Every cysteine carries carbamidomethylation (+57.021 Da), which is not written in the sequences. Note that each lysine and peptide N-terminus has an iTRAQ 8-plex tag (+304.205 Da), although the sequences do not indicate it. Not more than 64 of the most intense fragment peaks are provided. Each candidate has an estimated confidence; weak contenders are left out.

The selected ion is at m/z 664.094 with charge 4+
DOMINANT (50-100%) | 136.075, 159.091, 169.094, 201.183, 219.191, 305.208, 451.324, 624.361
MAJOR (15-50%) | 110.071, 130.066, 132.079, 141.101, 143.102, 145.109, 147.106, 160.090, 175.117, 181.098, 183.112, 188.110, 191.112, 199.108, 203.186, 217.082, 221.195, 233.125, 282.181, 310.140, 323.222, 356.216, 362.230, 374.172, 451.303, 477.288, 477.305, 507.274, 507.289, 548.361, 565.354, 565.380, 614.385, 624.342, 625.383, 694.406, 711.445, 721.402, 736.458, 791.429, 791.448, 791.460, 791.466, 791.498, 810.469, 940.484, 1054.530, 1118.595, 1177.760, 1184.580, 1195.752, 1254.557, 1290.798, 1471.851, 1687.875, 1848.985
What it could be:
#1 TAFWEN[Deamidated]EAPALPTQ[Deamidated]PENK - 0.55
#2 TAFWEN[Deamidated]EAPALPTQPENK at M+1 - 0.15
Deamidation and a 13C precursor both add about 1 Da.
Observed mass: 2652.347 Da
Ions assigned for the first candidate: Imm-W 159.091 | internal-PAL 282.181 | y1 451.324 | b2 477.305 | y2 565.354 | b3 624.361 | y3 694.406 | y12-H2O 2+ 791.429 | y4 791.460 | b6 1054.530 | y7 1118.595

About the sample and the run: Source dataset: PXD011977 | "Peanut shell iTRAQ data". The sample was obtained from Arachis hypogaea. The proteins underwent trypsin digestion. Instrument | TripleTOF 5600.